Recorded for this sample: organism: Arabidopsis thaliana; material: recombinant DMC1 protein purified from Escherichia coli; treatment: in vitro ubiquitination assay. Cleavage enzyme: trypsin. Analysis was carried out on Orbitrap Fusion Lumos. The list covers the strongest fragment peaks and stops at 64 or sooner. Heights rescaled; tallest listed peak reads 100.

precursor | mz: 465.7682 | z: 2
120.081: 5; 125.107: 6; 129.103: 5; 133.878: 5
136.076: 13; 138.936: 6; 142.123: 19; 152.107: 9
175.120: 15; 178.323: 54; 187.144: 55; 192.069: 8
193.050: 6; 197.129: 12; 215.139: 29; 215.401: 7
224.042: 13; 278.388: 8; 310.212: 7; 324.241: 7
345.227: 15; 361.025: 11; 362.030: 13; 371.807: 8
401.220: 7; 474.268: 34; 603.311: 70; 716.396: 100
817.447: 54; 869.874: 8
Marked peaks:
ion	m/z
y1+	175.120
a2+	187.144
b2-H2O+	197.129
b2+	215.139
b3-H2O+	310.212
y3+	345.227
y4+	474.268
y5+	603.311
y6+	716.396
y7+	817.447
First choice: LTLEEAVR (0.99)
Mods: none | Theoretical neutral mass: 929.5182 Da | Explained intensity: 64% | Bond coverage: 6 of 7 | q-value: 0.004 | Precursor neutral mass: 929.522 Da | Peptide ends: one end was not made by the enzyme | Stretches of unproven order: A6-V7